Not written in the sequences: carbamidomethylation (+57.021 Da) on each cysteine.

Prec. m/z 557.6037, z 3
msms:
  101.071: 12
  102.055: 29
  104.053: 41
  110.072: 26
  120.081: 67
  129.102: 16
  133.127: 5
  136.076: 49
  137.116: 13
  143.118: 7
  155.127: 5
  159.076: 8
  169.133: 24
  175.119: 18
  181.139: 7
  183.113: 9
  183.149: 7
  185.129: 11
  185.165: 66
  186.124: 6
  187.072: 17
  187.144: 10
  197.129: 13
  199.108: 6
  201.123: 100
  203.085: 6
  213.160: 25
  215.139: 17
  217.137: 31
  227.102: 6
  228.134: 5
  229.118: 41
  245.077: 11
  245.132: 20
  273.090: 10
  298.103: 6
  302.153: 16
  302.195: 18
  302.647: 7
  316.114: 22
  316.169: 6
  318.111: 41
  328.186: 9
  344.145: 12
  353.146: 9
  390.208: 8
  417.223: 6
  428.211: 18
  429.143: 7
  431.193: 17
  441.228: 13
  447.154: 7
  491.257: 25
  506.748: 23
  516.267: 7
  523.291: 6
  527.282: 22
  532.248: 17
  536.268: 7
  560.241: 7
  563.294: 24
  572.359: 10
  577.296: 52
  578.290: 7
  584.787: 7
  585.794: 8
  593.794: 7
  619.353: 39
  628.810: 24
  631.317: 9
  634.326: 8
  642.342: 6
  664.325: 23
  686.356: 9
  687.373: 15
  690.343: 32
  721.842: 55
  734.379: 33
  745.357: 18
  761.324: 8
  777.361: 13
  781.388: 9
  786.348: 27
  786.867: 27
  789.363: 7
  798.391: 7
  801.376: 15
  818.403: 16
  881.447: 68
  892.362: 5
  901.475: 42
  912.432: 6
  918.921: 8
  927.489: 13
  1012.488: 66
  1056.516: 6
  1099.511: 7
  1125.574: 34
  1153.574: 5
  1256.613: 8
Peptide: VEDAMLMFDKTTNR
Est. probability: 99%
Formula: C70H115N19O24S2; Theoretical neutral mass: 1669.7804 Da; Organism: Homo sapiens
Identified fragments: 201.123 a2 | 881.447 y7 | 120.081 Imm-F | 1012.488 y8 | 721.842 y12++ | 104.053 Imm-M | 229.118 b2 | 318.111 internal DAM | 619.353 y5 | 1125.574 y9 | 734.379 y6 | 217.137 internal ML-CO | 102.055 Imm-E | 491.257 y4 | 628.810 y10++ | 563.294 y9++ | 506.748 y8++ | 664.325 y11++ | 316.114 internal EDA | 245.132 internal ML | 175.119 y1 | 431.193 internal DAML | 187.072 internal DA | 777.361 y13-H2O++ | 441.228 y7++ | 344.145 b3 | 245.077 internal ED | 390.208 y3 | 159.076 internal DA-CO | 1256.613 y10 | 447.154 internal EDAM | 203.085 internal AM | 316.169 internal AML | 298.103 internal EDA-H2O

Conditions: The sample was taken from Homo sapiens. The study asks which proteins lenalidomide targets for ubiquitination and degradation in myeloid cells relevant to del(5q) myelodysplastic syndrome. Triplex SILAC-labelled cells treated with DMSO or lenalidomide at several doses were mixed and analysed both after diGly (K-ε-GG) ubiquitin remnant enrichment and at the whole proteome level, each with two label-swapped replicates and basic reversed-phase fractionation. Conditions of this sample: extract: whole proteome; method: triplex SILAC (light/medium/heavy), basic reversed-phase fractionation, Q Exactive; silac mix: light DMSO, medium lenalidomide 1 uM, heavy lenalidomide 10 uM; fraction: 05. The sample was digested using trypsin. Fragmentation | HCD.